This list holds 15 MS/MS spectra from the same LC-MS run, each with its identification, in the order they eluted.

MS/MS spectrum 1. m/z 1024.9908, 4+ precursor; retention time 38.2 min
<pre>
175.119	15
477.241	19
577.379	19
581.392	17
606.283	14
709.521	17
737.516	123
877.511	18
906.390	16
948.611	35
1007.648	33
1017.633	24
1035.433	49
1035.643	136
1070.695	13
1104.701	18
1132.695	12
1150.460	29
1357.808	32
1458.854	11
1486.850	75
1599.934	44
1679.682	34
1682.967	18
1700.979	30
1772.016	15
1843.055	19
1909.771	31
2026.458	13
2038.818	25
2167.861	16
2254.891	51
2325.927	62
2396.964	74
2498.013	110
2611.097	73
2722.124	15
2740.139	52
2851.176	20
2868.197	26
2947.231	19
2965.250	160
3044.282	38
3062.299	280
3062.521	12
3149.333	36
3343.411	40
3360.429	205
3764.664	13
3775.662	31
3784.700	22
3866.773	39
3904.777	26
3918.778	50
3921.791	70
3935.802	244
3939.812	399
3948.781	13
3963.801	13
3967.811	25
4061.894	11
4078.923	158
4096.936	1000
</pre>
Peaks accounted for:
4096.936 → prec
3062.299 → y29
3360.429 → y32
2965.250 → y28
1035.643 → b4
737.516 → b1
2498.013 → y24
1486.850 → b8
2396.964 → y23
2611.097 → y25
2325.927 → y22
2740.139 → y26
2254.891 → y21
1035.433 → y10
1599.934 → b9
3343.411 → y32-NH3
3044.282 → y29-H2O
3149.333 → y30
948.611 → b3
1679.682 → y16
1007.648 → a4
1357.808 → b7
1909.771 → y18
1700.979 → b10
1150.460 → y11
2868.197 → y27
2038.818 → y19
1017.633 → b4-H2O
2851.176 → y27-NH3
2947.231 → y28-H2O
477.241 → y5
1843.055 → b12
1104.701 → a5
877.511 → b11-H2O^2
1682.967 → b10-H2O
709.521 → a1
2167.861 → y20
906.390 → y9
1772.016 → b11
175.119 → y1
2722.124 → y26-H2O
606.283 → y6
3062.521 → b23
1132.695 → b5
1458.854 → a8
Likeliest peptide: [TMTpro]-K[TMTpro]PNSPPQELTAASEETESNGRDDENGEESSGAR, probability 0.99

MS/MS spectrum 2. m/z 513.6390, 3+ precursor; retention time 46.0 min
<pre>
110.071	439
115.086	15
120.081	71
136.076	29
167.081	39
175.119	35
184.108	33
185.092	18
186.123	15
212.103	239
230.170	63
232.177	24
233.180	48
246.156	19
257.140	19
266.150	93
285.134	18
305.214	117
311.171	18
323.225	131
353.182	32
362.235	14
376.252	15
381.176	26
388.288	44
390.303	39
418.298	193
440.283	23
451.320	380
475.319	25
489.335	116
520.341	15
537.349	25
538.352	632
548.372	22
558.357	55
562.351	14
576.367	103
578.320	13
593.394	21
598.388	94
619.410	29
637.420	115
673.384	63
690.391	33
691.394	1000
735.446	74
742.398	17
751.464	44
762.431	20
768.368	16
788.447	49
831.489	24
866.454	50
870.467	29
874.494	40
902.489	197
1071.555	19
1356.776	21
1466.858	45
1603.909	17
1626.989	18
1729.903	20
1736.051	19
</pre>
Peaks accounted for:
691.394 → b4
538.352 → y2
451.320 → y1
212.103 → PN internal
902.489 → b6
418.298 → b1
305.214 → tag ion
489.335 → b2
637.420 → y3
576.367 → b3
673.384 → b4-H2O
558.357 → b3-H2O
788.447 → b5
751.464 → y4
874.494 → a6
390.303 → a1
184.108 → PN-CO internal
619.410 → y3-H2O
831.489 → y5-NH3
548.372 → a3
1071.555 → b8-NH3
311.171 → PNV internal
520.341 → y2-H2O
Likeliest peptide: [TMTpro]-LASDPNVSK[TMTpro], probability 0.99

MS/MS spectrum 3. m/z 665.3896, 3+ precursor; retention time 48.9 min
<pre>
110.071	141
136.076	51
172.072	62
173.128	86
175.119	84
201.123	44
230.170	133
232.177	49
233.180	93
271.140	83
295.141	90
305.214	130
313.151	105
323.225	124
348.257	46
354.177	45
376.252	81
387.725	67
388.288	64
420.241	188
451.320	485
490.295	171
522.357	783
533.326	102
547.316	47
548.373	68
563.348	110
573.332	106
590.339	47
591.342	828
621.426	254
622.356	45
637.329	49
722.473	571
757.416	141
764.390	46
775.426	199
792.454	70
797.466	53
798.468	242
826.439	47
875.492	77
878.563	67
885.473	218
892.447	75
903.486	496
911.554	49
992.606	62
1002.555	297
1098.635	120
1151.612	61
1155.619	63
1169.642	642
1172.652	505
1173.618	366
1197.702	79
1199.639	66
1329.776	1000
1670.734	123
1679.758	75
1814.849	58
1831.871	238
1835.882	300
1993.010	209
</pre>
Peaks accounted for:
591.342 → b3
522.357 → y2
722.473 → y4
903.486 → b6
451.320 → y1
1173.618 → b9
1002.555 → b7
621.426 → y3
885.473 → b6-H2O
775.426 → b5
490.295 → b2
757.416 → b5-H2O
305.214 → tag ion
563.348 → a3
573.332 → b3-H2O
313.151 → NTP internal
295.141 → NTP-H2O internal
173.128 → VT-CO internal
271.140 → VNG internal
376.252 → b1
875.492 → a6
878.563 → y6
172.072 → NG internal
992.606 → y7
348.257 → a1
201.123 → VT internal
Likeliest peptide: [TMTpro]-ANTPSQVNGVTVAK[TMTpro], probability 0.99

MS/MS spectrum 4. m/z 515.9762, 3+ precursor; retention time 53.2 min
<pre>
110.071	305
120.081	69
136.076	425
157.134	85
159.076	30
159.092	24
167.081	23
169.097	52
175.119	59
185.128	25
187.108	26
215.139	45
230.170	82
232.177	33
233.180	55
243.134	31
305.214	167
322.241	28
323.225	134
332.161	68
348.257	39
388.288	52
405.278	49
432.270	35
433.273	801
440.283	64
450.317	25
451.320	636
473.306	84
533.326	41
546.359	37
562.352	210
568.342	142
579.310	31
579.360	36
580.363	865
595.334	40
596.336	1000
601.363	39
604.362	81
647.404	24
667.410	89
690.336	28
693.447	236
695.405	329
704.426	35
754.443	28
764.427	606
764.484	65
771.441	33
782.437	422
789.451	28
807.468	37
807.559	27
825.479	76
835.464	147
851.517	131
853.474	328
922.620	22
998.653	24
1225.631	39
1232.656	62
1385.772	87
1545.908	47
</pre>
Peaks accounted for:
596.336 → b2
580.363 → y2
433.273 → b1
451.320 → y1
764.427 → b4-H2O
136.076 → imm Y
782.437 → b4
695.405 → b3
853.474 → b5
693.447 → y3
562.352 → y2-H2O
305.214 → tag ion
835.464 → b5-H2O
568.342 → a2
851.517 → y5
667.410 → a3
157.134 → AI-CO internal
825.479 → a5
764.484 → y4
169.097 → VS-H2O internal
405.278 → a1
1545.908 → prec
215.139 → IE-CO internal
243.134 → IE internal
579.310 → b2-NH3
159.076 → SA internal
754.443 → a4
187.108 → VS internal
185.128 → AI internal
Likeliest peptide: [TMTpro]-QYVSAIEK[TMTpro], probability 0.99

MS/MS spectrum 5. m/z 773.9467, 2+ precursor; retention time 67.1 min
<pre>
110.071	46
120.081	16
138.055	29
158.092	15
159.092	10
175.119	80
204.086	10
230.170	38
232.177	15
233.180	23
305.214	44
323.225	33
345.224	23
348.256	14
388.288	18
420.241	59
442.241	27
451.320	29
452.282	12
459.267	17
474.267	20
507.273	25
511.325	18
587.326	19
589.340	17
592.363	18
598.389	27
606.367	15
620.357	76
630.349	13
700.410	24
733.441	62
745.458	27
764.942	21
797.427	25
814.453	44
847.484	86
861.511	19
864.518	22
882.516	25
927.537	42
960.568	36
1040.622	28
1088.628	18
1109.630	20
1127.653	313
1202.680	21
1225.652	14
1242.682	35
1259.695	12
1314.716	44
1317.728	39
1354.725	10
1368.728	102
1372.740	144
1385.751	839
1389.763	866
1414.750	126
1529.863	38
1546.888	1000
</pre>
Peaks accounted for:
1546.888 → prec
1127.653 → y10
847.484 → b5
175.119 → y1
620.357 → b3
733.441 → b4
420.241 → b1
814.453 → y7
305.214 → tag ion
927.537 → y8
960.568 → b6
1040.622 → y9
442.241 → y4-NH3
507.273 → b2
797.427 → y7-NH3
700.410 → y6
345.224 → y3
764.942 → prec-H2O^2
1202.680 → b8
587.326 → y5
592.363 → a3
1088.628 → b7
459.267 → y4
158.092 → y1-NH3
1259.695 → b9
Likeliest peptide: [TMTpro]-DSLINLQNGIR, probability 0.99

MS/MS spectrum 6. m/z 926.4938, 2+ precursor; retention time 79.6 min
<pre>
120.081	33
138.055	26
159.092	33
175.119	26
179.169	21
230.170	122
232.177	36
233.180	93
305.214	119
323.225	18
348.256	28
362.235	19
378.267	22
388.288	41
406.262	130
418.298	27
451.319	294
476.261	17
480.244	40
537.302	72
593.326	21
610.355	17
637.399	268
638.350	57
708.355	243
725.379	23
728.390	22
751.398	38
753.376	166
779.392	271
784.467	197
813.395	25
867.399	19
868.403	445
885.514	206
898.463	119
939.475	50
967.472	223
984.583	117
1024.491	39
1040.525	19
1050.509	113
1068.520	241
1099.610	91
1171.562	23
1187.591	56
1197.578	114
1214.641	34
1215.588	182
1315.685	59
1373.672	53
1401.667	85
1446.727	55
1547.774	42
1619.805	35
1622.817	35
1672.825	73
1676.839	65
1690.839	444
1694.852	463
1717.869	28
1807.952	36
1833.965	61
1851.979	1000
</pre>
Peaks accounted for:
1851.979 → prec
451.319 → y1
637.399 → y2
1068.520 → b7
784.467 → y3
1215.588 → b8
406.262 → b1
305.214 → tag ion
1197.578 → b8-H2O
1050.509 → b7-H2O
1401.667 → b9
1187.591 → a8
1446.727 → y9
1373.672 → a9
159.092 → imm W
120.081 → imm F
378.267 → a1
1040.525 → a7
Likeliest peptide: [TMTpro]-TLSSMEDFWK[TMTpro], probability 0.90

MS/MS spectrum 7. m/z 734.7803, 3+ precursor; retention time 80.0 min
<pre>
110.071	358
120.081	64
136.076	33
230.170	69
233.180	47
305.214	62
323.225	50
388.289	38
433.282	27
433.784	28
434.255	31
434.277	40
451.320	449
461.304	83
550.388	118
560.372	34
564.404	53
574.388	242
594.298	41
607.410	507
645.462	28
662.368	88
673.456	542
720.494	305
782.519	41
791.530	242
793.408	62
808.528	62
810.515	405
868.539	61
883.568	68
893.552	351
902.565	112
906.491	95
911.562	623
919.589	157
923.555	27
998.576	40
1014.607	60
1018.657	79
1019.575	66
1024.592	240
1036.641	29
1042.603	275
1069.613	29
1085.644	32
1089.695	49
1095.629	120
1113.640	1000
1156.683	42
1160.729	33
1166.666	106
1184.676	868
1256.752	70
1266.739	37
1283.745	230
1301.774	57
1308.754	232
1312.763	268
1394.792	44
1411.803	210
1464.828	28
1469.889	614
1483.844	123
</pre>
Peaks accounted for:
1113.640 → b8
1184.676 → b9
911.562 → b6
673.456 → b4
607.410 → y3
451.320 → y1
810.515 → b5
110.071 → imm H
893.552 → b6-H2O
720.494 → y4
1042.603 → b7
791.530 → y5
574.388 → b3
1024.592 → b7-H2O
1283.745 → b10
1411.803 → b11
919.589 → y6
1095.629 → b8-H2O
550.388 → y2
902.565 → y6-NH3
1166.666 → b9-H2O
461.304 → b2
1018.657 → y7
883.568 → a6
305.214 → tag ion
1014.607 → a7
1089.695 → y8
1156.683 → a9
782.519 → a5
1160.729 → y9
1085.644 → a8
1464.828 → b12-H2O
645.462 → a4
Likeliest peptide: [TMTpro]-GVIVHTMAAVQALGVK[TMTpro], probability 0.99

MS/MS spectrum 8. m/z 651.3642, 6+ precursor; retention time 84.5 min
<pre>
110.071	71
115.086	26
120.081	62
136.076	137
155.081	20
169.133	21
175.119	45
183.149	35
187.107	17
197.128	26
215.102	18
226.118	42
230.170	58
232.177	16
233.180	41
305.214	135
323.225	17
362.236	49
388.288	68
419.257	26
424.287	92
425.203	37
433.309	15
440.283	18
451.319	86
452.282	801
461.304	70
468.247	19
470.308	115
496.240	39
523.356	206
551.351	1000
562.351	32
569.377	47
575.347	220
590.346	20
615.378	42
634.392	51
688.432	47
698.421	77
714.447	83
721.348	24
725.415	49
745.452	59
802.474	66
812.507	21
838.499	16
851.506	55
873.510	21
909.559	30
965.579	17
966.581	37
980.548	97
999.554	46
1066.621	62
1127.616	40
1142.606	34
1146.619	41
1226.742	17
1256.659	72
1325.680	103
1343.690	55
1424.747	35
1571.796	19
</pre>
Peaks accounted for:
575.347 → b3
136.076 → imm Y
305.214 → tag ion
470.308 → y4
698.421 → y6
461.304 → b2
802.474 → b6
1066.621 → y10
745.452 → b5
362.236 → b1
725.415 → YEK[TMTpro] internal
688.432 → b4
569.377 → y5
999.554 → b9-H2O
175.119 → y1
496.240 → PPTEA internal
425.203 → PPTE internal
873.510 → b7
965.579 → y9
838.499 → IYEK[TMTpro] internal
433.309 → a2
Likeliest peptide: [TMTpro]-GVNIGGAGSYIYEK[TMTpro]PPTEAPQVTGPIEVPVVR, probability 0.90

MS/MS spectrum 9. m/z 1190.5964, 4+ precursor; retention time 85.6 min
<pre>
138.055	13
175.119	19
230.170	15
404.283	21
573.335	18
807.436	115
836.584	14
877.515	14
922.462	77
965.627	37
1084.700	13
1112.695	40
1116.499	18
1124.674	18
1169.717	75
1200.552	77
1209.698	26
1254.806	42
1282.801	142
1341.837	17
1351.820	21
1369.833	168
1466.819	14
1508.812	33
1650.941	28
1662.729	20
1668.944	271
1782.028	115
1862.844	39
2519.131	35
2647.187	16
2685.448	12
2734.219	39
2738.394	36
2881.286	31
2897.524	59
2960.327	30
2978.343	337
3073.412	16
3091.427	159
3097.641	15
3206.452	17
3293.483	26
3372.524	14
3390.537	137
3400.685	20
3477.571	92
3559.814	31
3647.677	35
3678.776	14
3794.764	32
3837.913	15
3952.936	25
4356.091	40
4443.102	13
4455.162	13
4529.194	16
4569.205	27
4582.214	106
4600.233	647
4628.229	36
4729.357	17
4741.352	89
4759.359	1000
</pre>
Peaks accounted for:
4759.359 → prec
2978.343 → y27
1668.944 → b10
1369.833 → b7
3091.427 → y28
1282.801 → b6
3390.537 → y31
807.436 → y7
1782.028 → b11
3477.571 → y32
922.462 → y8
1200.552 → y10
1169.717 → b5
2897.524 → b22
1254.806 → a6
4356.091 → y37
1112.695 → b4
1862.844 → y16
2734.219 → y25
965.627 → b3
2519.131 → y23
3647.677 → y34
3794.764 → y35
2881.286 → y26
3559.814 → b28
2960.327 → y27-H2O
1650.941 → b10-H2O
3293.483 → y30
3952.936 → b31
404.283 → b1
1351.820 → b7-H2O
1662.729 → y14
175.119 → y1
573.335 → y5
3206.452 → y29
1341.837 → a7
2647.187 → y24
3073.412 → y28-H2O
3097.641 → b24
3837.913 → b30
836.584 → b2
3372.524 → y31-H2O
1084.700 → a4
2685.448 → b20
Likeliest peptide: [TMTpro]-VK[TMTpro]EFGISPSDIPFSQGSGSRPDLSPSYDYDDFSPSITR, probability 0.99

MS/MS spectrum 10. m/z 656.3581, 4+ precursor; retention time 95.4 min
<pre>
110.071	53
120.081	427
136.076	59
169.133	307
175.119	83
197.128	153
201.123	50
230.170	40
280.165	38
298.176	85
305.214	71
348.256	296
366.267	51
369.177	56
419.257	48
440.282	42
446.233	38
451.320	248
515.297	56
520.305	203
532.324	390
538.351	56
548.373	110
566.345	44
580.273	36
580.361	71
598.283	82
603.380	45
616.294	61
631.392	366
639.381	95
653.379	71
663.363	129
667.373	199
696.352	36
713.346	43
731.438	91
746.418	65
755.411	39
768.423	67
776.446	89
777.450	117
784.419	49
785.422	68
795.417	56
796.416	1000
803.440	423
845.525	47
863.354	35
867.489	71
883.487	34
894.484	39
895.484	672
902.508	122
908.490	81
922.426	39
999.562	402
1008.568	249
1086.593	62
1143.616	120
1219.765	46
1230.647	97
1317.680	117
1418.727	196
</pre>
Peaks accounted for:
796.416 → b4
895.484 → b5
120.081 → imm F
803.440 → y7
999.562 → y9
532.324 → y4
631.392 → y5
169.133 → PV-CO internal
1008.568 → b6
520.305 → b2
667.373 → b3
1418.727 → y14
197.128 → PV internal
902.508 → y8
1143.616 → y11
1317.680 → y13
1230.647 → y12
639.381 → a3
298.176 → PVT internal
175.119 → y1
867.489 → a5
305.214 → tag ion
768.423 → a4
746.418 → y6
1086.593 → y10
369.177 → PVGD internal
515.297 → y4-NH3
201.123 → VT internal
419.257 → b1
280.165 → PVT-H2O internal
Likeliest peptide: [TMTpro]-NTFEVIPVTSSGSPVGDVPFIR, probability 0.99

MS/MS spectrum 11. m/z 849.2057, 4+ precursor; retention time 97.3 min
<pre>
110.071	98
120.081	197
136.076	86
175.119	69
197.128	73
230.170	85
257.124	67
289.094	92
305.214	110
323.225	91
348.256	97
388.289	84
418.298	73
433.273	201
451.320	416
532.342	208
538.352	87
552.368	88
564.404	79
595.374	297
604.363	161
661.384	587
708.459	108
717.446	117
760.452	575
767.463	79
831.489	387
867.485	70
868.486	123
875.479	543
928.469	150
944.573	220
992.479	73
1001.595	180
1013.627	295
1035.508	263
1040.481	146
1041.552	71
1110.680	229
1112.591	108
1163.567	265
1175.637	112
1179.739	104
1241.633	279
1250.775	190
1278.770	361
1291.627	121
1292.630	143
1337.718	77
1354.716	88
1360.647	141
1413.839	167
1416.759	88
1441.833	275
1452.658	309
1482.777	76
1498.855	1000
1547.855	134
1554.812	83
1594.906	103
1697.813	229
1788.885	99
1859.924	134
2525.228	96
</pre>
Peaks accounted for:
451.320 → y1
831.489 → b5
595.374 → y3
944.573 → b6
1001.595 → b7
604.363 → b3
1547.855 → y11
868.486 → y5
717.446 → b4
305.214 → tag ion
708.459 → y4
538.352 → y2
418.298 → b1
Likeliest peptide: [TMTpro]-LGELNIGMDSLGNEVPVLNQQC[Carbamidomethyl]LGSK[TMTpro], probability 0.90

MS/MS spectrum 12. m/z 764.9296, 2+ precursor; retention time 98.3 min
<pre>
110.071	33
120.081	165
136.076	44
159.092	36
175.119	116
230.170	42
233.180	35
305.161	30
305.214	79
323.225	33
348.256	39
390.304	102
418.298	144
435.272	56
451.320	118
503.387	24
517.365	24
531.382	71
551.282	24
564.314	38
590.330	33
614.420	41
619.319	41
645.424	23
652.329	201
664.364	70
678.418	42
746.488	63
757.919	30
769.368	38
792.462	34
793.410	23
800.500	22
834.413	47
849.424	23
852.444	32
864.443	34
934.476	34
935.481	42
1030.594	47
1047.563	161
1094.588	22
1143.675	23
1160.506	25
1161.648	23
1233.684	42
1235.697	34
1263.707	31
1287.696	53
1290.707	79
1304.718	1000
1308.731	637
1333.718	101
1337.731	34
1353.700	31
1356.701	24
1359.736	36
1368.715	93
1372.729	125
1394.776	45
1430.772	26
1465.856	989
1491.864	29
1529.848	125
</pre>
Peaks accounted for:
120.081 → imm F
1047.563 → y8-CH4SO
418.298 → b1
175.119 → y1
390.304 → a1
305.214 → tag ion
531.382 → b2
435.272 → y3
834.413 → y6-NH3
1030.594 → b6-CH4SO
678.418 → b3
614.420 → b3-CH4SO
564.314 → y4
159.092 → imm W
934.476 → y7-CH4SO
305.161 → y2-NH3
503.387 → a2
1143.675 → b7-CH4SO
800.500 → b4-CH4SO
1094.588 → b6
Likeliest peptide: [TMTpro]-ILM[Oxidation]WTELFR, probability 0.90

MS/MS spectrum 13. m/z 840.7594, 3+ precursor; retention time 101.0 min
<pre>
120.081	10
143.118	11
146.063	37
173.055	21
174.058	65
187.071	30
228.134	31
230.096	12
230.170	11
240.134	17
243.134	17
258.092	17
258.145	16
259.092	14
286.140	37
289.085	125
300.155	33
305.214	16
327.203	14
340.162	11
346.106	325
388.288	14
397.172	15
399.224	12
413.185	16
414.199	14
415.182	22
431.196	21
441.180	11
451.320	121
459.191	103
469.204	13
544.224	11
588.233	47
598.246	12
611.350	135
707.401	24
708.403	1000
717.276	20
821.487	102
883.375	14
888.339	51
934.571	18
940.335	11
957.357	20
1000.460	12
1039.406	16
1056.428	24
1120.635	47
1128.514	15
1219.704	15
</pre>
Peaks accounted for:
708.403 → y3
346.106 → b3
611.350 → y2
289.085 → b2
451.320 → y1
459.191 → b4
821.487 → y4
174.058 → b1
888.339 → b8
588.233 → b5
1120.635 → y7
146.063 → a1
286.140 → DGL internal
300.155 → GLE internal
228.134 → VQ internal
187.071 → GE internal
1056.428 → b10-H2O
415.182 → DGLE internal
431.196 → a4
173.055 → DG internal
717.276 → b6
957.357 → b9-H2O
934.571 → y5
258.092 → PC[Carbamidomethyl] internal
243.134 → LE internal
305.214 → tag ion
1219.704 → y8
414.199 → QVGE internal
259.092 → EE internal
327.203 → VVQ internal
230.096 → PC[Carbamidomethyl]-CO internal
399.224 → VGEL internal
441.180 → b4-H2O
Likeliest peptide: [Acetyl]-MDGLEENGSVVQVGELLPC[Carbamidomethyl]K[TMTpro], probability 0.99

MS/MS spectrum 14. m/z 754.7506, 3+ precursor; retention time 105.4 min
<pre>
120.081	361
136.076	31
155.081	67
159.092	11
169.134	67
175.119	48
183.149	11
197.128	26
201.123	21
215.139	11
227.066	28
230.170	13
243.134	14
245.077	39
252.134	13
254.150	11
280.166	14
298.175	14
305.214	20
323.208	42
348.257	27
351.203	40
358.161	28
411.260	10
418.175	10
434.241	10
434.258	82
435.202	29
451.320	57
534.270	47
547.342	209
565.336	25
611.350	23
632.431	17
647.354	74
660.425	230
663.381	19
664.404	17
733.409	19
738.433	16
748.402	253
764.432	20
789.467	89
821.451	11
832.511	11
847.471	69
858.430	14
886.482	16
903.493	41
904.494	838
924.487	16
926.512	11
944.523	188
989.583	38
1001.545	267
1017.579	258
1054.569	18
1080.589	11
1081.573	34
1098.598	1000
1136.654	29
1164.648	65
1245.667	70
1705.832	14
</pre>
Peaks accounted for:
1098.598 → y10
904.494 → b5
120.081 → imm F
1001.545 → y9
1017.579 → b6
748.402 → y6
660.425 → b3
547.342 → b2
944.523 → y8
789.467 → b4
434.258 → b1
647.354 → y5
1245.667 → y11
847.471 → y7
169.134 → PV-CO internal
155.081 → PG internal
1164.648 → b7
175.119 → y1
534.270 → y4
351.203 → PGPV internal
245.077 → ED internal
989.583 → a6
1081.573 → y10-NH3
1136.654 → a7
435.202 → y3
227.066 → ED-H2O internal
358.161 → LED internal
197.128 → PV internal
565.336 → PGPVTL internal
201.123 → VT internal
305.214 → tag ion
632.431 → a3
886.482 → b5-H2O
298.175 → PVT internal
280.166 → PVT-H2O internal
243.134 → LE internal
252.134 → PGP internal
215.139 → TL internal
254.150 → GPV internal
926.512 → y8-H2O
1080.589 → y10-H2O
418.175 → y3-NH3
411.260 → PVTL internal
Likeliest peptide: [TMTpro]-ELLEDLFPGPVTLVMER, probability 0.99

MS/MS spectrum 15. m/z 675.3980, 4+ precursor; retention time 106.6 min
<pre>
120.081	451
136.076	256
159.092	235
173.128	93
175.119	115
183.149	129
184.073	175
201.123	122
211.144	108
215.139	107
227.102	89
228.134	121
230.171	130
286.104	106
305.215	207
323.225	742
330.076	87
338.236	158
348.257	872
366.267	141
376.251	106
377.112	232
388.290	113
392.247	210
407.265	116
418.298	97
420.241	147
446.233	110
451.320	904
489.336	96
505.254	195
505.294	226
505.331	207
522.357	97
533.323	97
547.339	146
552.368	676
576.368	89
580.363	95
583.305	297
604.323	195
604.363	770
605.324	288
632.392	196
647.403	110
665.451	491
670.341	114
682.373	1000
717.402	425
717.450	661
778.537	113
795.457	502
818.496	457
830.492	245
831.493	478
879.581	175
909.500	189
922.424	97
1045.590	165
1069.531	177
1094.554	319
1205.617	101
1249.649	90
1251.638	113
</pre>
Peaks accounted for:
682.373 → b3
451.320 → y1
552.368 → y2
795.457 → b4
665.451 → y3
583.305 → b2
136.076 → imm Y
392.247 → a1
305.215 → tag ion
909.500 → b5
1069.531 → b6
879.581 → y5
420.241 → b1
778.537 → y4
1251.638 → b8-H2O
Likeliest peptide: [TMTpro]-DYVLNC[Carbamidomethyl]SILNPLLTLLTK[TMTpro], probability 0.99

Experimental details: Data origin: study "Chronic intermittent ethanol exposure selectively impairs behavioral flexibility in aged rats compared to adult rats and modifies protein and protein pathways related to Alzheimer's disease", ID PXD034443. The sample comes from Rattus norvegicus. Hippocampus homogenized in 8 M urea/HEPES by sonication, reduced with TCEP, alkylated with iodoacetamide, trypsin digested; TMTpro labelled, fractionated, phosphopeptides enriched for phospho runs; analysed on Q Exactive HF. The sample: material: hippocampus; time: aged (70 weeks old at start); tmt mix: ethanol gavage and water gavage rats; fraction: 17. Cleaved with trypsin. Acquisition was done on Q Exactive HF.